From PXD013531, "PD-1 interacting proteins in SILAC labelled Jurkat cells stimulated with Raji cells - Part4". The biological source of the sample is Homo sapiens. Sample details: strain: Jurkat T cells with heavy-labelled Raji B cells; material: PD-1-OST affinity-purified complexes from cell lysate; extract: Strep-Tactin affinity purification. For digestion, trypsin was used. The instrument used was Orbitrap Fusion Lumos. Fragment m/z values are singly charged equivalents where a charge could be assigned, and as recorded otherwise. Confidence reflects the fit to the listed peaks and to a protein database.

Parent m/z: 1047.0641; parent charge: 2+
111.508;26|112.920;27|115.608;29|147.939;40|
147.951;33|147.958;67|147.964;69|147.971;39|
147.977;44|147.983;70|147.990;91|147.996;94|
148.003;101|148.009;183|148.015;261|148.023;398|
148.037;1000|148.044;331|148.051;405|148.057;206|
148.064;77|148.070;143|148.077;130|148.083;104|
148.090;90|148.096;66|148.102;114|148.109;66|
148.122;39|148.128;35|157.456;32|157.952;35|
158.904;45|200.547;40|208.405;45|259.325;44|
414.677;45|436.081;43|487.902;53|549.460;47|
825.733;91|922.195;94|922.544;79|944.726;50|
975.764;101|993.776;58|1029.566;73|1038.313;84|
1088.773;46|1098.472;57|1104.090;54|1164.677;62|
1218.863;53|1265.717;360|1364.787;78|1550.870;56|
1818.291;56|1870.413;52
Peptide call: IVENSDAVTEILNNAELLK[+8.0142] - high
Modifications: a heavy SILAC label on K19; Calculated mass: 2092.1143 Da; Precursor mass error: -0.3 ppm; Intensity explained: 9%; Bonds covered: 4 of 18; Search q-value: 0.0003; Protein: 26S proteasome non-ATPase regulatory subunit 5 (PSMD5, Q16401); Species: Homo sapiens; Measured neutral mass: 2092.114 Da
Peak annotations:
922.544: y8
1164.677: y10
1265.717: y11
1364.787: y12